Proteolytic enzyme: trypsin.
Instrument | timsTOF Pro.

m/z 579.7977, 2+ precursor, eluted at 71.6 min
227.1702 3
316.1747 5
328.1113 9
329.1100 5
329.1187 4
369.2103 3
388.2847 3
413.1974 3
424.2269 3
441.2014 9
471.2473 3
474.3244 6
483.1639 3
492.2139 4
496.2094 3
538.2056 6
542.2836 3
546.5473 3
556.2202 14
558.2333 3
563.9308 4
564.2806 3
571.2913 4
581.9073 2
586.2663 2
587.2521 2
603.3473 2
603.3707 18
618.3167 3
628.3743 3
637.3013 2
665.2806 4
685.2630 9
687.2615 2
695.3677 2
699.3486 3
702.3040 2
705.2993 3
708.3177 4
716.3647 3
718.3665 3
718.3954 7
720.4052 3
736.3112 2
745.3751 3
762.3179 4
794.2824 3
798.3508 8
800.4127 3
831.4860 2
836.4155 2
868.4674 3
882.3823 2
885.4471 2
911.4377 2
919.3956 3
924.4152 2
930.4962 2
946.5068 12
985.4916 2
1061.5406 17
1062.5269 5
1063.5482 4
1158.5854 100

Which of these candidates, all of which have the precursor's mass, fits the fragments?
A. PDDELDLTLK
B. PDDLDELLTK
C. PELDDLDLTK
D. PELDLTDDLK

Chosen: B (PDDLDELLTK). A count of matched b and y ions gives 7 for A, 12 for B, 3 for C and 1 for D.

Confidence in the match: near certain, 99%
Fragment assignments:
y4: 474.3244
y5: 603.3707
y6: 718.3954
y7: 831.4860
y8: 946.5068
y9: 1061.5406
b3: 328.1113
b4: 441.2014
b5: 556.2202
b6: 685.2630
b7: 798.3508
b8: 911.4377
b5-H2O: 538.2056
precursor-NH3^2+: 571.2913
precursor: 1158.5854
int LDEL: 471.2473